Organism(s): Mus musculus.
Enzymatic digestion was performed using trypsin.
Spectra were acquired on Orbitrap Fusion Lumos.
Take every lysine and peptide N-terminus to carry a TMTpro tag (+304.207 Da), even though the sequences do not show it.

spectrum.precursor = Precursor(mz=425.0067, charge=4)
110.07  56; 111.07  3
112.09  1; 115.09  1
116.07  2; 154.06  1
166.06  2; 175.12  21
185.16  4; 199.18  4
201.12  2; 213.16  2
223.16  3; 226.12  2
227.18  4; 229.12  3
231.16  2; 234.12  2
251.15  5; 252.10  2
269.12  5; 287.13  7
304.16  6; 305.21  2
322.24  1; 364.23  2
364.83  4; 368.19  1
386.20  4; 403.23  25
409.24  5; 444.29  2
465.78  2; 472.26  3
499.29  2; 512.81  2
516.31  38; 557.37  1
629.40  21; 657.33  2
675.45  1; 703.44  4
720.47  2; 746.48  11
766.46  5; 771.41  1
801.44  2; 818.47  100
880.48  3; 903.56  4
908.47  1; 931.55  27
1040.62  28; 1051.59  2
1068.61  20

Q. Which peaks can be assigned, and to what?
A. y1 = 175.12; y2 = 304.16; y3 = 403.23; y4 = 516.31; y5 = 629.40; y6 = 766.46; b1^2 = 231.16; b3 = 703.44; b4 = 818.47; b5 = 931.55; b6 = 1068.61; y2-NH3 = 287.13; y3-NH3 = 386.20; y4-NH3 = 499.29; b2-NH3 = 557.37; b4-NH3 = 801.44; b6-NH3 = 1051.59; a3 = 675.45; a5 = 903.56; a6 = 1040.62; int. LV-CO = 185.16; int. LL-CO = 199.18; int. DL-CO = 201.12; int. LV = 213.16; int. LH-CO = 223.16; int. LL = 227.18; int. DL = 229.12; int. LH = 251.15; int. LHL = 364.23; immonium H = 110.07; immonium R-NH3 = 112.09; intact tag = 305.21; immonium H M+1 = 111.07

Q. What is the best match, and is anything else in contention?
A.
#1 RIEDLHLLVER (99%)

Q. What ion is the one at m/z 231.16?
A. m/z 231.16 is assigned as b1^2, that is, the first residue (R), charge 2+.

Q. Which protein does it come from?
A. Autotaxin (Enpp2, Q9R1E6), residues 439 to 449.

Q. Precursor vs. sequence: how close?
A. A theoretical m/z of 425.0062 puts the error at +1.2 ppm.